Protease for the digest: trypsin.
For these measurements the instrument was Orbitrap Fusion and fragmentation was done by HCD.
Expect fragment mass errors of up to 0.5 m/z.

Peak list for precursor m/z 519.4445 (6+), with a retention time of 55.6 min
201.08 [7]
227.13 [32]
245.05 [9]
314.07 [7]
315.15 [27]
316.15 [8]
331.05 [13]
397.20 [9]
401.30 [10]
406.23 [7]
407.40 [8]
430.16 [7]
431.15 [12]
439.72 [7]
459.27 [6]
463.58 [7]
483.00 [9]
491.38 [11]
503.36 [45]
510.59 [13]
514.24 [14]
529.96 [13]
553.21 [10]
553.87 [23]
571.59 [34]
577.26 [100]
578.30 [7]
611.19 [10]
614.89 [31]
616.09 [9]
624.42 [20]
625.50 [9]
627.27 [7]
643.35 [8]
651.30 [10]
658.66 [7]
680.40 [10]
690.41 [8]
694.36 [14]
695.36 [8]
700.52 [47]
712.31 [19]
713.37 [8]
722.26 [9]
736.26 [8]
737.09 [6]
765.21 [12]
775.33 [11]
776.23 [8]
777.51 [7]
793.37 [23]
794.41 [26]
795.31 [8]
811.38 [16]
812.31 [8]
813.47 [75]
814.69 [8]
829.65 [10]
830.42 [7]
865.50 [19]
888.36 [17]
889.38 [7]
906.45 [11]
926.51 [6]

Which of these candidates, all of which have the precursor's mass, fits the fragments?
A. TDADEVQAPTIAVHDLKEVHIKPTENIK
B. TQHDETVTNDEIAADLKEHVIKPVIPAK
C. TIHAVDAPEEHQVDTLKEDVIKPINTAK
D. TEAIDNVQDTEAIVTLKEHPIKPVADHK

(B)
In terms of matched b and y ions, the counts are 6 for A, 20 for B, 2 for C and 3 for D.

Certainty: secure, 99%
Peak assignments: 315.15 y3; 624.42 y6; 483.00 y9++; 529.96 y14+++; 829.65 y15++; 577.26 y16+++; 614.89 y17+++; 611.19 b5; 712.31 b6; 811.38 b7; 406.23 b7++; 571.59 b10++; 201.08 y2-NH3; 694.36 b6-H2O; 793.37 b7-H2O; 794.41 b7-NH3 or y14++; 865.50 y8 or y16++; 625.50 y6 iso1; 713.37 b6 iso1; 812.31 b7 iso1